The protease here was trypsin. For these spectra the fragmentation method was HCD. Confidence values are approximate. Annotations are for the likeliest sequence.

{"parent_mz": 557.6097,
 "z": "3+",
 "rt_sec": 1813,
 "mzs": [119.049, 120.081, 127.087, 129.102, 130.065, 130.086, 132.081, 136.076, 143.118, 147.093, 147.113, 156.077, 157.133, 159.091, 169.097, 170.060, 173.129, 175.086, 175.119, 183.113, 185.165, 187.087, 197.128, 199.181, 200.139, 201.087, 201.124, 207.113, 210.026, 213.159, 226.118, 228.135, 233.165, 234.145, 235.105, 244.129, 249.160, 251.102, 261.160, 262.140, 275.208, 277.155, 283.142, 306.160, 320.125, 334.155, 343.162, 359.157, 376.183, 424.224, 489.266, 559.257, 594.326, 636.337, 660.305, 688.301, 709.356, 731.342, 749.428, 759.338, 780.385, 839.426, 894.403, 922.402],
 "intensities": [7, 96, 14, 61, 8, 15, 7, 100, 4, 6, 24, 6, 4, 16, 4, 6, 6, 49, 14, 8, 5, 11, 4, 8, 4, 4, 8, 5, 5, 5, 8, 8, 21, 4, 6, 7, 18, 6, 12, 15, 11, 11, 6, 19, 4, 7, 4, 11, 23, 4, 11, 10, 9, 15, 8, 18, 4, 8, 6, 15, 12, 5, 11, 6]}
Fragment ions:
m/z 147.113: y1+ +K
m/z 262.140: y2+ +D
m/z 376.183: y3+ +N
m/z 489.266: y4+ +I
m/z 636.337: y5+ +F
m/z 559.257: b5+
m/z 688.301: b6+ +E
m/z 759.338: b7+ +A
m/z 922.402: b8+ +Y
m/z 129.102: y1-H2O+
m/z 130.086: y1-NH3+
m/z 244.129: y2-H2O+
m/z 359.157: y3-NH3+
m/z 660.305: a6+
m/z 731.342: a7+
m/z 894.403: a8+
m/z 200.139: int(IN-CO)
m/z 201.087: int(EA)
m/z 228.135: int(IN)
m/z 233.165: int(LF-CO)
m/z 249.160: int(YL-CO)
m/z 261.160: int(LF)
m/z 277.155: int(YL)
m/z 343.162: int(IND)
m/z 424.224: int(YLF)
m/z 120.081: imm. F
m/z 136.076: imm. Y
Top candidate: SSRNNEAYLFINDK
Chance of being right: 99%
Close rivals: none
Formula: C72H111N21O25; Calculated monoisotopic mass: 1669.8060 Da; Bond coverage: 9 of 13